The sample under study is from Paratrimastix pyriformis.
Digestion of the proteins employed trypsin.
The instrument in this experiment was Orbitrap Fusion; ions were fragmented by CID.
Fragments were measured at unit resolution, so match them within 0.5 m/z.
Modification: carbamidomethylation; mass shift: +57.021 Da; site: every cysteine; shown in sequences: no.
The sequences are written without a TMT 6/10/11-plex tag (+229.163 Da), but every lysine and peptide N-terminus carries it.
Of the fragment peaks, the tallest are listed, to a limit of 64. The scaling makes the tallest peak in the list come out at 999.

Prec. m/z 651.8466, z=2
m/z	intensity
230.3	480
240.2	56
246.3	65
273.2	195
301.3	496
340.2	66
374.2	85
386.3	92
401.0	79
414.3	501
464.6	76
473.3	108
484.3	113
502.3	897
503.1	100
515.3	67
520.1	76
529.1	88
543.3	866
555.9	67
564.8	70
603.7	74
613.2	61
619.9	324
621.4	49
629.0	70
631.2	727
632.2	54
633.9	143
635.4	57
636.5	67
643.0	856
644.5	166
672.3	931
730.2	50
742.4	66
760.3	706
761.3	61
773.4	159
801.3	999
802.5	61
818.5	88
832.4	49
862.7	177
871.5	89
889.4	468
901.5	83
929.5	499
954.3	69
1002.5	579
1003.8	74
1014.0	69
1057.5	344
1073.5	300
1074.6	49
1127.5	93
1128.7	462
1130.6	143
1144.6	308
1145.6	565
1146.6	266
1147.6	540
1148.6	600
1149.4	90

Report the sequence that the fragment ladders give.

A precursor at m/z 651.8466 with charge 2+ means a neutral mass of 1301.679 Da.

y ions in order from the C-terminus, measured from water plus a proton (19.018):
y2 246.3: +227.3 = a mass that would fit A + R, or L/I + N, or Q + V
y3 374.2: +127.9 = Q
y4 502.3: +128.1 = Q
y5 631.2: +128.9 = E
y6 760.3: +129.1 = E
y7 889.4: +129.1 = E
y8 1002.5: +113.1 = L/I
Last y ion to whole peptide (MH+): 300.2 = A with the terminal +229.16

Here is the b series, read from the N-terminus and starting from a proton (1.007):
b1 301.3: +300.3 = A with the terminal +229.16
b2 414.3: +113.0 = L/I
b3 543.3: +129.0 = E
b4 672.3: +129.0 = E
b5 801.3: +129.0 = E
b6 929.5: +128.2 = Q
b7 1057.5: +128.0 = Q
From the last b ion to the whole peptide (MH+ - H2O): 227.2 = a mass that would fit A + R, or L/I + N, or Q + V

Partial sequence: ALEEEQQ{227.3}. L = Leu or Ile.

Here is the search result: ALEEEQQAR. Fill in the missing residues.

227.3 = AR (calculated 227.138)
Peptide mass: 1301.678 Da (calculated).

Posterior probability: 99%
Fragment assignments:
246.3 → y2+
273.2 → a1+
301.3 → b1+
374.2 → y3+
386.3 → a2+
414.3 → b2+
484.3 → y4-H2O+
502.3 → y4+
503.1 → y4+ M+1
515.3 → a3+
543.3 → b3+
631.2 → y5+
632.2 → y5+ M+1
643.0 → precursor-H2O++
672.3 → b4+
742.4 → y6-H2O+
760.3 → y6+
761.3 → y6+ M+1
773.4 → a5+
801.3 → b5+
802.5 → b5+ M+1
889.4 → y7+
901.5 → a6+
929.5 → b6+
1002.5 → y8+
1057.5 → b7+